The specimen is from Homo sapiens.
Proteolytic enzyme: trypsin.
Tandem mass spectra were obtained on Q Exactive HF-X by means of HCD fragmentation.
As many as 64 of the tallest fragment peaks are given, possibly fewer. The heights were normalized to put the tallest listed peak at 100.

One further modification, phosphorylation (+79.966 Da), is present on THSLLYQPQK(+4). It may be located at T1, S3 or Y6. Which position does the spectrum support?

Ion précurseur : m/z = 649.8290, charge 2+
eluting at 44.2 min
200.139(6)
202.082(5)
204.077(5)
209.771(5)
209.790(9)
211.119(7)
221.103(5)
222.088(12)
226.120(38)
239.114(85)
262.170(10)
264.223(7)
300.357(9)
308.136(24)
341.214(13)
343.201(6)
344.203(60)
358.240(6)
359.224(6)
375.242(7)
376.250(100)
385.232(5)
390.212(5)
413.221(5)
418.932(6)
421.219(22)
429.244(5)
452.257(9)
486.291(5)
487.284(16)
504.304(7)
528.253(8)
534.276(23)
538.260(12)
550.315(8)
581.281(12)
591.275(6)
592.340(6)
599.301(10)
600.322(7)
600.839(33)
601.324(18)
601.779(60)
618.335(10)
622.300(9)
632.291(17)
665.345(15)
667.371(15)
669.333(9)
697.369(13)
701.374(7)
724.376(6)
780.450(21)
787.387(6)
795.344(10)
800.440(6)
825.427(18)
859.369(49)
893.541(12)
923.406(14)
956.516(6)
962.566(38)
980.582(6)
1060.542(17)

The modification is placed on S3, which gives THS(ph)LLYQPQK(+4). Placement on S3 fits b2 at 239.114, y9++ at 599.301 and y8 at 1060.542; placement on T1 does not. Fits S3, not Y6: b5 at 632.291, y5 at 667.371 and y6 at 780.450.

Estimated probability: 0.99
Identified fragments: 211.119 [a2], 221.103 [b2-H2O], 226.120 [internal QP], 239.114 [b2], 262.170 [y2-NH3], 308.136 [b3-H3PO4], 358.240 [y3-H2O], 359.224 [y3-NH3], 376.250 [y3], 413.221 [b7-H3PO4++], 421.219 [b4-H3PO4], 487.284 [y4-NH3], 504.304 [y4], 550.315 [y9-H3PO4++], 599.301 [y9++], 600.839 [parent-H3PO4++], 632.291 [b5], 667.371 [y5], 697.369 [b6-H3PO4], 780.450 [y6], 795.344 [b6], 825.427 [b7-H3PO4], 893.541 [y7], 923.406 [b7], 962.566 [y8-H3PO4], 1060.542 [y8]